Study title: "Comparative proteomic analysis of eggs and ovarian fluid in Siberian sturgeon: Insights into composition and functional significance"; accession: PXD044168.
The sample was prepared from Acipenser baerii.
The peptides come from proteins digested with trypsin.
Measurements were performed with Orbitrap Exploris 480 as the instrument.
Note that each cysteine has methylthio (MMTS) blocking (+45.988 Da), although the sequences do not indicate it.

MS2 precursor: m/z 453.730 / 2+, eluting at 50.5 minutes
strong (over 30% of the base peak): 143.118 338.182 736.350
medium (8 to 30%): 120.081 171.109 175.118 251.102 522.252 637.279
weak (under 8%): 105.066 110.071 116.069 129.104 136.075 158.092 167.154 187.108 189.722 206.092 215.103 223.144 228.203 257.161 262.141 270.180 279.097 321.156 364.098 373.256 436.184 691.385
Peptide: GIVDCVVR [near certain]
Formula: C37H67N11O11S2
Share of listed intensity explained: 51%
Cleavages seen: 5 of 7
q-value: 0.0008
Measured neutral mass: 905.445 Da
Residues whose order the peaks leave open: G1-I2
Fragment ions: 143.118 a_2+, 158.092 y_1-NH3+, 175.118 y_1+, 187.108 VD-CO internal, 215.103 VD internal, 257.161 y_2-NH3+, 270.180 b_3+, 364.098 VDC internal, 373.256 y_3+, 522.252 y_4+, 637.279 y_5+, 736.350 y_6+